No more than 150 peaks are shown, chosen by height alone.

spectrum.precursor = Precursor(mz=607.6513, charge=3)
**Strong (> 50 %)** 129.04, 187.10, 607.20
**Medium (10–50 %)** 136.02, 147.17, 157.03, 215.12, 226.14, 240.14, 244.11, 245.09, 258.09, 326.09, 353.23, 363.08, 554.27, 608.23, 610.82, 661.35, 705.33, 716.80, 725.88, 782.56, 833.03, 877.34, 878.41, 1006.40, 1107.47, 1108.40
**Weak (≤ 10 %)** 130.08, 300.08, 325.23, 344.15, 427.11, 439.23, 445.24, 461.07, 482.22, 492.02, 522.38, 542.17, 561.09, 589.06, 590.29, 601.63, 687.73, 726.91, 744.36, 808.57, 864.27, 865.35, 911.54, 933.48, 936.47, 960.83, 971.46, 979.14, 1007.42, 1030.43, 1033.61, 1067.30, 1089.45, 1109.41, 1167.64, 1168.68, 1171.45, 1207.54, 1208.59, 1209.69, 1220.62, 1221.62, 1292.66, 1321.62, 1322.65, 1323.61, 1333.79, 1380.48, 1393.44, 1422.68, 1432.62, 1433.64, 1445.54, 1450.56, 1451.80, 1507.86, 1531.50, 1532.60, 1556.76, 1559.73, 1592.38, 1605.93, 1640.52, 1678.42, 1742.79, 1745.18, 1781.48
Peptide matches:
#1 GVTLETITEGDGRTFPK - 99%
Molecular formula: C79H129N21O28
Calculated monoisotopic mass: 1819.9316 Da
Precursor error: +0.3 ppm
Backbone bonds with an ion: 11 of 16
Protein: peptidylprolyl isomerase (fkbp1a.S, Q6AZF2)
Position in protein: 2-18
Species: Xenopus laevis
Precursor neutral mass: 1819.932 Da
Order taken from the database: G1-V2, G10-D11, G12-F15
Fragment assignments: 129.04 a2 or y1-H2O; 147.17 y1; 157.03 b2; 226.14 y2-H2O; 240.14 b3-H2O; 244.11 y2; 258.09 b3; 353.23 y6(2+) or b4-H2O; 439.23 y8(2+); 482.22 b5-H2O; 554.27 y10(2+); 610.82 y11(2+); 661.35 y12(2+); 705.33 y6; 716.80 y13-H2O(2+); 725.88 y13(2+); 782.56 y14(2+); 833.03 y15(2+); 877.34 y8; 878.41 y8 iso1; 1006.40 y9; 1007.42 y9 iso1; 1089.45 y10-H2O; 1107.47 y10; 1108.40 y10 iso1; 1220.62 y11; 1221.62 y11 iso1; 1321.62 y12; 1322.65 y12 iso1; 1433.64 y13-NH3; 1450.56 y13

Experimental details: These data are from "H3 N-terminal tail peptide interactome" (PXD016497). The sample was prepared from Xenopus laevis. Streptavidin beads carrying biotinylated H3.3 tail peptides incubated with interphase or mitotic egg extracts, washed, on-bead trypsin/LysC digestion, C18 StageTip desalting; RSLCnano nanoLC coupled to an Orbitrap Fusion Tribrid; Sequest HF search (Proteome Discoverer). The sample: material: egg extract; extract: biotinylated H3.3 N-terminal tail peptide pull-down, streptavidin beads. Protein digestion was performed with trypsin. Fragmentation by HCD. Fragment tolerance: 0.5 m/z.